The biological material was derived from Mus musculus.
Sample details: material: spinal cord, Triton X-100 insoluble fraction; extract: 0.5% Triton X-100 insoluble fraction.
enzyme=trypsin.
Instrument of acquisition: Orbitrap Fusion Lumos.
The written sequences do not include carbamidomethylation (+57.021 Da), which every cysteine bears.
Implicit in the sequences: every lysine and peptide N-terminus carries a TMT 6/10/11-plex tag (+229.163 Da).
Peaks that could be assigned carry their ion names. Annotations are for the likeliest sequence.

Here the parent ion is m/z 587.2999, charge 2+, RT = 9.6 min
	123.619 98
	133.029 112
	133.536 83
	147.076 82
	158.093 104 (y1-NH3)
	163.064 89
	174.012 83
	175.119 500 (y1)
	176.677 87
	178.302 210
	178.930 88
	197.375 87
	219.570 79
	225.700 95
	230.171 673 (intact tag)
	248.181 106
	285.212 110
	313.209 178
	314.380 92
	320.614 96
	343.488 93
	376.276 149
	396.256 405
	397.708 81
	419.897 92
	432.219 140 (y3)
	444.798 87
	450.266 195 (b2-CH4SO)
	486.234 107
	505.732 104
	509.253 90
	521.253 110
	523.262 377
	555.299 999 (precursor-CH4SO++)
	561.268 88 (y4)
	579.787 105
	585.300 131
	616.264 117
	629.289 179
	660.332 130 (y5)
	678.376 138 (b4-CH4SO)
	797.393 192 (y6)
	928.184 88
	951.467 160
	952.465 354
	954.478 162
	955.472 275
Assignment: M(+15.99)HVEQER
Confidence: 0.90
Monoisotopic mass: 1172.5811 Da | Precursor error: +3.5 ppm | Matched intensity: 39% | Precursor neutral mass: 1172.585 Da | Residues whose order the peaks leave open: Q5-E6